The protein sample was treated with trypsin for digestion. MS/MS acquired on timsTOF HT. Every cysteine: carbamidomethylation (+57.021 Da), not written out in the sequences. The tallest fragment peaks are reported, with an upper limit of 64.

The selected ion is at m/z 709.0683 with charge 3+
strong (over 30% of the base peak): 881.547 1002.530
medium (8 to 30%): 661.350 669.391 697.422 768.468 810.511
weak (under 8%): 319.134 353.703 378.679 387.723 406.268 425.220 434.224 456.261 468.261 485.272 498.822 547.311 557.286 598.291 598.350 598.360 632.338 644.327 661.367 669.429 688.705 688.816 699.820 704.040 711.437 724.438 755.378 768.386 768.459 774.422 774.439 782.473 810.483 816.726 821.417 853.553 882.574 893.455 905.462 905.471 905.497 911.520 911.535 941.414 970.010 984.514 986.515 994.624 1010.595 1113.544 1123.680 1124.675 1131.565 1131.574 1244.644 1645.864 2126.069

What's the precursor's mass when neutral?
Neutral mass: 2124.183 Da; formula: (m/z − 1.00728) × 3.

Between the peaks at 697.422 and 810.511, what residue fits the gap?
The spacing comes out at 113.089. That corresponds to leucine or isoleucine (L/I), residue mass 113.084.

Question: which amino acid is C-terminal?
K, lysine.

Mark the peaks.
y9 = 1002.53 | b9 = 881.55 | b8 = 810.51 | y6 = 661.35 | b7 = 697.42 | y7 = 774.44 | y10 = 1131.57 | b11+i = 1124.68 | b11 = 1123.68 | a9 = 853.55 | y4 = 434.22 | b10 = 994.62 | y5 = 547.31 | y10-18(2+) = 557.29 | y10-18 = 1113.54 | y8 = 905.47 | y11 = 1244.64 | a7 = 669.43 | y6-17 = 644.33 | y9-18 = 984.51 | y7(2+) = 387.72

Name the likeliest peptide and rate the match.
VIKDGLAIAIEPMINLGTEK (very strong, 99%)

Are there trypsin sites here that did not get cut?
1 found, after K3.